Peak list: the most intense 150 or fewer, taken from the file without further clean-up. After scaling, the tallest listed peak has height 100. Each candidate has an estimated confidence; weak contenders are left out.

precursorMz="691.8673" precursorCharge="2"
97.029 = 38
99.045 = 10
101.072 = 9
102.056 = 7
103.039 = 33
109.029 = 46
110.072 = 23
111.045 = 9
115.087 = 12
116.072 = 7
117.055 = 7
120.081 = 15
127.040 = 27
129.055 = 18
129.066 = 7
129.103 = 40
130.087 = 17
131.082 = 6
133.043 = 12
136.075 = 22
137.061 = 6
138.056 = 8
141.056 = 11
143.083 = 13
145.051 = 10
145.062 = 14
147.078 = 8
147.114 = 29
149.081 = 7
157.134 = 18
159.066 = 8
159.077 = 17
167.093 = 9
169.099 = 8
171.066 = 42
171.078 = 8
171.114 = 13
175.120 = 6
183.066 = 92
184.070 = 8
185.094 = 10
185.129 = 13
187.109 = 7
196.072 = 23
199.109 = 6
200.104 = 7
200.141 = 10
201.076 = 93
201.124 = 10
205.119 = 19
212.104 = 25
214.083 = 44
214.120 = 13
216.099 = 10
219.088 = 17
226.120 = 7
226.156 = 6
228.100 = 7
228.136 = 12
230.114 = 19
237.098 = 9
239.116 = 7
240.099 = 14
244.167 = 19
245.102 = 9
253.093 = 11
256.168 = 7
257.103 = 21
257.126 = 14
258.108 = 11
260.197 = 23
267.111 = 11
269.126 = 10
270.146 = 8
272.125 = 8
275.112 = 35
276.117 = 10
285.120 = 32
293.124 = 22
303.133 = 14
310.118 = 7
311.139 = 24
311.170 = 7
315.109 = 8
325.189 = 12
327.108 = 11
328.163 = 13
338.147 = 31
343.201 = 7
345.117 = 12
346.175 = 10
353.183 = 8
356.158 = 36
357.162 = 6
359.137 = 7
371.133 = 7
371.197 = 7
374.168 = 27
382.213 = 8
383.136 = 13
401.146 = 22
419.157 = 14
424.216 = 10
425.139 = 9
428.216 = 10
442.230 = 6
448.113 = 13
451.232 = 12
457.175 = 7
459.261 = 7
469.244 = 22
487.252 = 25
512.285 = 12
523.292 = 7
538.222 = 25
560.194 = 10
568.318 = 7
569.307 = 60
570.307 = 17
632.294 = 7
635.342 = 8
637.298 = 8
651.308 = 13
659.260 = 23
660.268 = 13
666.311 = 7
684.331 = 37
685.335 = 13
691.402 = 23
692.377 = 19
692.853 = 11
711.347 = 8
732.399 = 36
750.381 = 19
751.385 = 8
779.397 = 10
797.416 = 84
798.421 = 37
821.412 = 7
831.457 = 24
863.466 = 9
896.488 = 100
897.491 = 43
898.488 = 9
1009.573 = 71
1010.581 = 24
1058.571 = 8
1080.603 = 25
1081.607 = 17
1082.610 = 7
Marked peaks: 147.114 y1, 260.197 y2, 512.285 y4, 569.307 y5, 684.331 y6, 797.416 y7, 896.488 y8, 1009.573 y9, 1080.603 y10, 145.062 b2, 303.133 b4, 374.168 b5, 487.252 b6, 129.103 y1-H2O, 130.087 y1-NH3, 779.397 y7-H2O, 214.083 b3-H2O, 285.120 b4-H2O, 356.158 b5-H2O, 469.244 b6-H2O, 568.318 b7-H2O, 346.175 a5, 459.261 a6, 212.104 internal SAA-H2O, 230.114 internal SAA, 256.168 internal AAL, 310.118 internal DGH, 343.201 internal SAAL, 110.072 immonium H, 357.162 b5-H2O M+1, 570.307 y5 M+1, 685.335 y6 M+1, 798.421 y7 M+1, 897.491 y8 M+1, 898.488 y8 M+2, 1010.581 y9 M+1, 1081.607 y10 M+1, 1082.610 y10 M+2
Rank 1: GSSAALVLDGHDLK
Est. probability: 99%
Molecular formula: C59H99N17O21 | Calculated monoisotopic mass: 1381.7201 Da | Precursor error: -0.1 ppm | Explained intensity: 38% | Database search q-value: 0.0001 | Observed mass: 1381.720 Da

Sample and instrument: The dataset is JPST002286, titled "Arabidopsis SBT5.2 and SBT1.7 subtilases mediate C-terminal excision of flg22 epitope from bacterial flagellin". For digestion, trypsin was used. Spectra were acquired by HCD fragmentation; the instrument was Q Exactive.